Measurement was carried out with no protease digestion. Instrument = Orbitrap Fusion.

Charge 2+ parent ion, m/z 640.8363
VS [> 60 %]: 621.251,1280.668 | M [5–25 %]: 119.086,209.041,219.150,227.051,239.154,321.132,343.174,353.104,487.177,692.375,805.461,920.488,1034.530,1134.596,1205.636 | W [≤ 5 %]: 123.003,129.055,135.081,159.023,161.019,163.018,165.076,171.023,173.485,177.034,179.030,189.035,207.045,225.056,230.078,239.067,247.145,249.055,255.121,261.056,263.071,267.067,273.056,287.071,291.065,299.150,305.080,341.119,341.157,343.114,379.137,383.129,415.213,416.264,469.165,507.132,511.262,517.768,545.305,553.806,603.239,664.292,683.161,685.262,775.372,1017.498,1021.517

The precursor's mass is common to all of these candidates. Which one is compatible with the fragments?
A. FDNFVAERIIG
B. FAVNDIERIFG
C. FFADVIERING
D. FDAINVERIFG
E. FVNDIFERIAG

E, FVNDIFERIAG. Per candidate, the matched b and y ions number 1 for A, 1 for B, 1 for C, 1 for D and 12 for E.

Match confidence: secure
Fragment annotation:
* 416.264 = y4
* 545.305 = y5
* 692.375 = y6
* 805.461 = y7
* 920.488 = y8
* 1034.530 = y9
* 517.768 = y9++
* 247.145 = b2
* 1021.517 = b8
* 511.262 = b8++
* 1134.596 = b9
* 1205.636 = b10
* 1017.498 = y9-NH3
* 343.174 = b3-H2O
* 219.150 = a2
* 1280.668 = p